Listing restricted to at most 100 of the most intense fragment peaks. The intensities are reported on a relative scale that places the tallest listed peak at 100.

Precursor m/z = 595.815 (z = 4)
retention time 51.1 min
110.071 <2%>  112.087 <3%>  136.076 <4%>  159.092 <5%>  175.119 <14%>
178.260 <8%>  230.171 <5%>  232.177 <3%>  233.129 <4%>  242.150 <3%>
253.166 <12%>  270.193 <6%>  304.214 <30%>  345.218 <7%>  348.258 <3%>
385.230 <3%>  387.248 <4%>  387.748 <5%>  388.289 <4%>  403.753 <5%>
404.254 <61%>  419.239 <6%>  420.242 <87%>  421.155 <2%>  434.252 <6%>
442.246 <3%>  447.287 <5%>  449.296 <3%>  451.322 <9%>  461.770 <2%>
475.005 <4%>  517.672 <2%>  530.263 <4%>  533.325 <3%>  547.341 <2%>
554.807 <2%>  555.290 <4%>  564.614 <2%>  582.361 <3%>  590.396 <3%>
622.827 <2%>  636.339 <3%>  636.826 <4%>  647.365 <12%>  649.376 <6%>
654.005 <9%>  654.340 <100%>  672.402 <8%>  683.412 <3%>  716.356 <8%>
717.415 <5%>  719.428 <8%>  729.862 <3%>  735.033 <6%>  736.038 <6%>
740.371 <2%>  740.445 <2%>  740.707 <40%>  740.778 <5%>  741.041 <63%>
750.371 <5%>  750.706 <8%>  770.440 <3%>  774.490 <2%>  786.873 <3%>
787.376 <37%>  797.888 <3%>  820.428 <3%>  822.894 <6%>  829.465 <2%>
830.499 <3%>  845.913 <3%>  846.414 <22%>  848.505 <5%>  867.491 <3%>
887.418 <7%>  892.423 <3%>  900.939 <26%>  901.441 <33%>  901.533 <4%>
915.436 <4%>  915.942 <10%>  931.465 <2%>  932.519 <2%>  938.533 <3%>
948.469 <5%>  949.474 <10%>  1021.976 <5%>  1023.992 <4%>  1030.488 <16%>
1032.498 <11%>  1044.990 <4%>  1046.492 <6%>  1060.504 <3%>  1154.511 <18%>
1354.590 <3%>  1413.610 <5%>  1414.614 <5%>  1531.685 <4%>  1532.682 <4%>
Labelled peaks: y1 = 175.119, y2^2 = 304.214, y4^2 = 404.254, y5^2 = 461.770, y6^2 = 554.807, y7^2 = 636.339, y8^2 = 716.356, y9^2 = 797.888, y10^2 = 846.414, y10^3 = 564.614, y12^3 = 654.340, b1 = 420.242, b2 = 533.325, b3^2 = 345.218, b6^2 = 555.290, b7^2 = 636.826, b8^2 = 729.862, b9^2 = 787.376, b10^2 = 822.894, b11^2 = 887.418, y2-NH3 = 590.396, y11-NH3^2 = 915.942, b3-NH3 = 672.402, b4-NH3^2 = 385.230, b5-NH3 = 932.519, int. IR = 270.193, int. PYC[Carbamidomethyl] = 421.155, immonium R-NH3 = 112.087, immonium Y = 136.076, immonium W = 159.092
Proposed peptide: [TMTpro]-DIRPYC[Carbamidomethyl]YWDAEK[TMTpro]R
Confidence: 0.99
PTMs: a TMTpro tag on the N-terminus, carbamidomethylation on C6 and a TMTpro tag on K12
Theoretical neutral mass: 2379.2291 Da
Matched intensity: 48%
Bonds covered: 12 of 12
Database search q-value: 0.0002
Source protein: Aspartate aminotransferase, cytoplasmic (Got1, P05201)
Position in protein: 155-167
Species: Mus musculus
Order not shown by the fragments: none

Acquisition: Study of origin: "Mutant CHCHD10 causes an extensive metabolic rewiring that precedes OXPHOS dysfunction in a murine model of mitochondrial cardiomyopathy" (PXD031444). Taxon: Mus musculus. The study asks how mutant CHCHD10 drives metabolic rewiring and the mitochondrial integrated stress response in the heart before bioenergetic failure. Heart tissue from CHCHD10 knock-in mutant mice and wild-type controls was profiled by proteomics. Conditions of this sample: material: heart. Proteins were subjected to digestion with trypsin. Precursors were fragmented using HCD; instrument: Orbitrap Fusion Lumos.